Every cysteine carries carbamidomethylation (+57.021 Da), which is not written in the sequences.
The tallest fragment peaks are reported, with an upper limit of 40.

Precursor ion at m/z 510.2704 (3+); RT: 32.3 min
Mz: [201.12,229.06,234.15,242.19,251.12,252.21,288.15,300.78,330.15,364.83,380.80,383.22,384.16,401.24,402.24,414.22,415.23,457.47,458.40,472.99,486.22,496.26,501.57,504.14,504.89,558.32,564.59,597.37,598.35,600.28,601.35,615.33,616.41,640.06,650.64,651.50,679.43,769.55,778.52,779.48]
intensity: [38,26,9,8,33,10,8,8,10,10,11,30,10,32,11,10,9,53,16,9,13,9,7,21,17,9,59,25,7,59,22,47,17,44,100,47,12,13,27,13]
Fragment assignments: {"597.37": "y5+", "380.80": "y6++ +Y", "501.57": "y8++ +LE", "558.32": "y9++ +L", "640.06": "y10++ +Y", "251.12": "b2+ +LH", "414.22": "b3+ +Y", "769.55": "b6+ +LLE", "598.35": "y5+ isotope"}
Shortlist:
1. LHYLLEYPHTSR (99%)
Monoisotopic mass: 1527.7834 Da
Share of listed intensity explained: 17%
Cleavages seen: 5 of 11
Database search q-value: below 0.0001
Observed mass: 1527.789 Da
Order taken from the database: L1-H2, L5-E6, P8-R12

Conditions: Organism: Cutibacterium granulosum DSM 20700. Protease for the digest: trypsin. Recorded with CID fragmentation (instrument: Orbitrap Fusion Lumos). The fragment scans are low resolution (about ±0.5 m/z).